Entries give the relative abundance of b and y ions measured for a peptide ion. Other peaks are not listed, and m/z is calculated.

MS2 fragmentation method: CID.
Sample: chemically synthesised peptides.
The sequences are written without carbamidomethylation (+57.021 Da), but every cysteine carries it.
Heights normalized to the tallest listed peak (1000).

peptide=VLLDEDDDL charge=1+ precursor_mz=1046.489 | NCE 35
441.27	90 "b4+"
570.31	160 "b5+"
606.23	70 "y5+"
685.34	260 "b6+"
721.25	170 "y6+"
800.37	400 "b7+"
834.34	400 "y7+"
915.39	1000 "b8+"
947.42	30 "y8+"

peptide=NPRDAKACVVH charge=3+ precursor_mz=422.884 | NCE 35
156.08	130 "y1+"
255.15	20 "y2+"
293.14	30 "y5++"
341.69	20 "b6++"
354.21	30 "y3+"
357.19	30 "y6++"
368.20	60 "b3+"
377.20	60 "b7++"
392.71	1000 "y7++"
450.22	10 "y8++"
457.22	10 "b8++"
483.23	540 "b4+"
506.75	50 "b9++"
514.24	70 "y4+"
554.27	60 "b5+"
556.29	150 "b10++"
576.80	30 "y10++"
585.28	190 "y5+"
682.36	50 "b6+"

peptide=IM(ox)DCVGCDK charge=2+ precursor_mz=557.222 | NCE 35
261.13	100 "b2+"
262.14	40 "y2+"
376.15	80 "b3+"
422.17	40 "y3+"
479.19	320 "y4+"
500.68	230 "y8++"
536.18	50 "b4+"
578.26	80 "y5+"
635.25	90 "b5+"
692.27	20 "b6+"
738.29	120 "y6+"
852.30	40 "b7+"
853.32	1000 "y7+"
967.33	60 "b8+"
1000.35	90 "y8+"

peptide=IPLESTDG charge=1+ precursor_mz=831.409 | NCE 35
324.23	40 "b3+"
379.15	20 "y4+"
453.27	400 "b4+"
508.19	80 "y5+"
540.30	180 "b5+"
621.27	40 "y6+"
641.35	90 "b6+"
718.33	490 "y7+"
756.38	1000 "b7+"

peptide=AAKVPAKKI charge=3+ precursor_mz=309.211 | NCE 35
143.08	136 "b2+"
234.15	30 "b5++"
260.20	61 "y2+"
269.67	30 "b6++"
271.18	45 "b3+"
278.69	151 "y5++"
328.23	91 "y6++"
370.24	151 "b4+"
388.29	76 "y3+"
392.28	1000 "y7++"
397.77	121 "b8++"
427.79	833 "y8++"
459.33	45 "y4+"
556.38	227 "y5+"